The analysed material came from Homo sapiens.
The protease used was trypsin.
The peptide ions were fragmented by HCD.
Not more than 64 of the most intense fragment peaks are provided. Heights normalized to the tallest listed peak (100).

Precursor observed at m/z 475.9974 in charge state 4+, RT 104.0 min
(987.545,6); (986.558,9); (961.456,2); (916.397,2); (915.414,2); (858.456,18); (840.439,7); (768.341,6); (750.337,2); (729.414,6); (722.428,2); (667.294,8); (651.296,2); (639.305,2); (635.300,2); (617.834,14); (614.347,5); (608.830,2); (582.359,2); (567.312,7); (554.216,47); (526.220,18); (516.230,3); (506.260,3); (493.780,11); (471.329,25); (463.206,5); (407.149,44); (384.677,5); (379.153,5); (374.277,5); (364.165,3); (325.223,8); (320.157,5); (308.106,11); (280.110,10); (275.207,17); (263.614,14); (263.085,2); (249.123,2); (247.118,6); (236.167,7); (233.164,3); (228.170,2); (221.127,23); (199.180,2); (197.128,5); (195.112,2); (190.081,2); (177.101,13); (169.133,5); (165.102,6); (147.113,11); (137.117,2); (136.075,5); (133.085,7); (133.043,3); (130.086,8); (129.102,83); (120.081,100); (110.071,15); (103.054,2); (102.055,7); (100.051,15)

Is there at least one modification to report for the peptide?
Yes. To report: acetylation on the N-terminus and carbamidomethylation on C3.

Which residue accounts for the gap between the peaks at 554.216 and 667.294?
The gap comes to 113.078. The residue that fits is leucine or isoleucine (L/I), residue mass 113.084.

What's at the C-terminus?
Lysine (K).

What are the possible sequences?
(ac)-GFC(cam)FITFKEEEPVKK (probable)

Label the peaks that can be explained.
120.081 = imm. F, 129.102 = y1-H2O+, 554.216 = b4+, 471.329 = y4+, 221.127 = internal TF-CO, 858.456 = y7+, 275.207 = y2+, 617.834 = y10++, 493.780 = y8++, 147.113 = y1+, 308.106 = internal FC(cam), 280.110 = internal FC(cam)-CO, 986.558 = y8+, 130.086 = y1-NH3+, 667.294 = b5+, 325.223 = internal PVK, 236.167 = y4++, 840.439 = y7-H2O+, 102.055 = imm. E, 567.312 = y9++, 729.414 = y6+, 768.341 = b6+, 169.133 = internal PV-CO, 374.277 = y3+, 197.128 = internal PV, 516.230 = internal KEEE, 133.043 = imm. C(cam), 506.260 = internal TFKE, 228.170 = internal VK, 582.359 = y5-H2O+, 651.296 = b10++, 915.414 = b7+, 249.123 = internal TF, 608.830 = y10-H2O++, 750.337 = b6-H2O+

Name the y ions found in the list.
y1, y2, y3, y4, y6, y7, y8, y9 and y10.

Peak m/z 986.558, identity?
m/z 986.558 is labelled y8+, which refers to the last 8 residues (KEEEPVKK), charge 1+.